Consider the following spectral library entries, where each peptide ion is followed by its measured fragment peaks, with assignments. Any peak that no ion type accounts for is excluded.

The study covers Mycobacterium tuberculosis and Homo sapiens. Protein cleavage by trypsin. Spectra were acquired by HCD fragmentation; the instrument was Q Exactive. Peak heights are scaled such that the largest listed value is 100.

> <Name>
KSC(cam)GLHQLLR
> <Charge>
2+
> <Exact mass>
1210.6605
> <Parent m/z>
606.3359
110.07, 95% (immonium H) / 112.09, 12% (immonium R-17)
171.11, 11% (int GL) / 175.12, 61% (y1)
288.20, 11% (y2) / 305.09, 11% (int SC(cam)G)
333.70, 15% (y5^2+) / 401.29, 19% (y3)
498.77, 23% (y8^2+) / 529.34, 34% (y4)
542.29, 26% (y9^2+) / 597.33, 14% (precursor-18^2+)
597.82, 19% (precursor-17^2+) / 666.40, 62% (y5)
779.49, 14% (y6) / 836.51, 52% (y7)
996.54, 55% (y8) / 1066.55, 10% (y9-17)
1083.57, 100% (y9)
Estimated probability: 99%